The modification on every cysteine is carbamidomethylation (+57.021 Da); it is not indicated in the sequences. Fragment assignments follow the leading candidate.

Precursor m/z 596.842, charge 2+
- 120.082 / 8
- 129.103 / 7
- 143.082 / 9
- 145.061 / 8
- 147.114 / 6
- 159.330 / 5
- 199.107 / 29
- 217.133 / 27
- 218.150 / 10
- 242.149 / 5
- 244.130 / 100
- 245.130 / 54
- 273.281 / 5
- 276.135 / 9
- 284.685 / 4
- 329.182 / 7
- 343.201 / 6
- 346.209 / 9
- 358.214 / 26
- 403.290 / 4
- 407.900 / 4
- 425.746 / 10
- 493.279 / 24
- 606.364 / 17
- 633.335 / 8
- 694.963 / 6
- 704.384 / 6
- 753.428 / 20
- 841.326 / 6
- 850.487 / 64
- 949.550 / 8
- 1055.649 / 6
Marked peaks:
m/z 147.114: y1 +K
m/z 218.150: y2 +A
m/z 346.209: y3 +Q
m/z 493.279: y4 +F
m/z 606.364: y5 +I
m/z 753.428: y6 +F
m/z 850.487: y7 +P
m/z 425.746: y7++
m/z 949.550: y8 +V
m/z 145.061: b2 +SG
m/z 244.130: b3 +V
m/z 343.201: b4 +V
m/z 129.103: y1-H2O
m/z 329.182: y3-NH3
m/z 217.133: internal PF-CO
m/z 245.130: internal PF
m/z 276.135: internal FQ
m/z 358.214: internal PFI
m/z 120.082: F immonium
Best match: SGVVPFIFQAK
Estimated confidence: confident
PTMs: none; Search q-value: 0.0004; Source protein: Collagen alpha-3(VI) chain (COL6A3, P12111); Protein positions: 966-976; Taxon: Homo sapiens

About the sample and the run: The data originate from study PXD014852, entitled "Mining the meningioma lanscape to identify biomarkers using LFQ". Species sampled: Homo sapiens. Experimental condition: material: brain tumor tissue; clinical group: meningioma. The protein sample was treated with trypsin for digestion. Acquisition details: instrument Q Exactive, fragmentation HCD.